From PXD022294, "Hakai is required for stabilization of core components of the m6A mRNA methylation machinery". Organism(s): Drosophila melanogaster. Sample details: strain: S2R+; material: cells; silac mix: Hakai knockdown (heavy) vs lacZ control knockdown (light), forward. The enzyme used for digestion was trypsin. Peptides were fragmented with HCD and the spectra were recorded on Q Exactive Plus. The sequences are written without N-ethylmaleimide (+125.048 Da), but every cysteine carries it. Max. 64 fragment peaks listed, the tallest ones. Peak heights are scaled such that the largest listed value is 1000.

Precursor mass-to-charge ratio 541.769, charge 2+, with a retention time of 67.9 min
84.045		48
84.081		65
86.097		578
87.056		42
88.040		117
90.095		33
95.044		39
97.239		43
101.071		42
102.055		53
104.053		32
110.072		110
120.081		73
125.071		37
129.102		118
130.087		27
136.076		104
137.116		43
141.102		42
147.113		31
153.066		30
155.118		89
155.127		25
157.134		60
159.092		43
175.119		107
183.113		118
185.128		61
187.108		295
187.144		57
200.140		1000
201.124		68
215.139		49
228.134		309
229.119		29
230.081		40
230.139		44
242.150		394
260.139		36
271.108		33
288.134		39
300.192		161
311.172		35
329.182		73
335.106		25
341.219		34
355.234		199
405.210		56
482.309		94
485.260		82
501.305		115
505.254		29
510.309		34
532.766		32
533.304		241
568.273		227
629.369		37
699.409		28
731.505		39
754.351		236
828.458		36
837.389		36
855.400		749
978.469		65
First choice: NITWYTER 95%
Modified residues: none
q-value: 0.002
From protein: Dymeclin (CG8230, Q7KNA0)
Protein's organism: Drosophila melanogaster
Measured neutral mass: 1081.523 Da
Labelled peaks: 84.045 (imm E-18); 86.097 (imm L/I); 87.056 (a1); 102.055 (imm E); 136.076 (imm Y); 159.092 (imm W); 175.119 (y1); 187.144 (int. IT-28); 200.140 (a2); 215.139 (int. IT); 228.134 (b2); 260.139 (int. TW-28); 288.134 (int. TW); 311.172 (b3-18); 329.182 (b3); 405.210 (y3); 532.766 (p-18^2+); 568.273 (y4); 754.351 (y5); 837.389 (y6-18); 855.400 (y6)